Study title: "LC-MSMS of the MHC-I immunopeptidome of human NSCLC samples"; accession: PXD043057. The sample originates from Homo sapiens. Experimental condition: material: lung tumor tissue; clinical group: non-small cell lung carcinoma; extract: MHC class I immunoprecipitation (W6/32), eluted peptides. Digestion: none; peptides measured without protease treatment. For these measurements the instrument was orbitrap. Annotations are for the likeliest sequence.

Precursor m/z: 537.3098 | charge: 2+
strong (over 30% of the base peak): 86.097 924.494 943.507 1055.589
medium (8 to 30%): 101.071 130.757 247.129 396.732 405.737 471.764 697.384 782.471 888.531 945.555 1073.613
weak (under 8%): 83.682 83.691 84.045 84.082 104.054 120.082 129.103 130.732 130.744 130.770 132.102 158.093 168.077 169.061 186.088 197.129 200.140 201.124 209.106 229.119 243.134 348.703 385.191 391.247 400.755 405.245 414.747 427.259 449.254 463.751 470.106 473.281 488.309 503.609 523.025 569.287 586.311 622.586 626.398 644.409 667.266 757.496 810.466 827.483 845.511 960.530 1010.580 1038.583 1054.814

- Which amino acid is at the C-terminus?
  Residue: leucine or isoleucine (L/I).

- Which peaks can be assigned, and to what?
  [(132.102, "y_1"), (247.129, "y_2"), (488.309, "y_4"), (644.409, "y_5"), (757.496, "y_6"), (888.531, "y_7"), (945.555, "y_8"), (473.281, "y_8^2+"), (186.088, "b_2"), (586.311, "b_5"), (471.764, "b_8^2+"), (229.119, "y_2-H2O"), (626.398, "y_5-H2O"), (168.077, "b_2-H2O"), (169.061, "b_2-NH3"), (569.287, "b_5-NH3"), (697.384, "b_6-NH3"), (348.703, "b_6-H2O^2+"), (810.466, "b_7-NH3"), (405.245, "b_7-H2O^2+"), (405.737, "b_7-NH3^2+"), (101.071, "a_1"), (158.093, "a_2"), (1073.613, "precursor"), (84.045, "Imm-Q-NH3"), (84.082, "Imm-K-NH3"), (86.097, "Imm-L/I"), (104.054, "Imm-M")]

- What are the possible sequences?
  QGMLRKLDI (prob. 0.99)

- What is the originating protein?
  Induced myeloid leukemia cell differentiation protein Mcl-1 (MCL1, Q07820), residues 229 to 237.

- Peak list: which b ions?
  b2, b5 and b8.

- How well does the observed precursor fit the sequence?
  A theoretical m/z of 537.3104 puts the error at -1.2 ppm.

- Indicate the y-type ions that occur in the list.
  y1, y2, y4, y5, y6, y7 and y8.